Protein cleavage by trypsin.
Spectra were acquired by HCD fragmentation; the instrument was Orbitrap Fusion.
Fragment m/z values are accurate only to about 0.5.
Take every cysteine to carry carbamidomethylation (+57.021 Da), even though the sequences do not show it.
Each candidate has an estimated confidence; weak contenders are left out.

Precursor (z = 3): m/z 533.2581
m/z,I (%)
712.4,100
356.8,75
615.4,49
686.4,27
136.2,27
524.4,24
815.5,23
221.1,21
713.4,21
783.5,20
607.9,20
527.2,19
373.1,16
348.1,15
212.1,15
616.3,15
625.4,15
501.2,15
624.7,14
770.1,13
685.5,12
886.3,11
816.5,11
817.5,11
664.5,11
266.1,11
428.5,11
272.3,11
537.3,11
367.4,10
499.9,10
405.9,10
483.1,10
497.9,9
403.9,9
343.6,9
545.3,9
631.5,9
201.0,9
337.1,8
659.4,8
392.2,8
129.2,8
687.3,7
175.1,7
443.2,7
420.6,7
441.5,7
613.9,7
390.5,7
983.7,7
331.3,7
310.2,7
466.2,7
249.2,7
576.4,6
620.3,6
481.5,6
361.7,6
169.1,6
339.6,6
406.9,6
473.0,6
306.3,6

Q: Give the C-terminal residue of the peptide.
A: The residue is arginine (R).

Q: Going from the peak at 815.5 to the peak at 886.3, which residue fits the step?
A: Observed 70.8, residue mass 71.0, matched to alanine (A).

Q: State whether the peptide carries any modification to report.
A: No.

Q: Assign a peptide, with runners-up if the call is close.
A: YGEPPAAEAPNQTPR (firm, 99%)

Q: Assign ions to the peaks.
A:
136.2: imm. Y
175.1: y1
221.1: b2
272.3: y2
343.6: b7²⁺
356.8: y6²⁺
373.1: y3
392.2: y7²⁺
501.2: y4
576.4: y11²⁺
615.4: y5
616.3: y5 M+1
624.7: y12²⁺
686.4: b7
687.3: b7 M+1
712.4: y6
713.4: y6 M+1
783.5: y7
815.5: b8
816.5: b8 M+1
886.3: b9

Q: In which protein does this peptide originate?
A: L,D-transpeptidase (KEC54_01260, A0A1P8QLA1), residues 88 to 102.

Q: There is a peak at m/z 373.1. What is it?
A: At m/z 373.1: y3, corresponding to the last 3 residues (TPR), charge 1+.

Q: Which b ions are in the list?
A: b2, b7, b8 and b9.

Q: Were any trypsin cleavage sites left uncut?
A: No missed sites.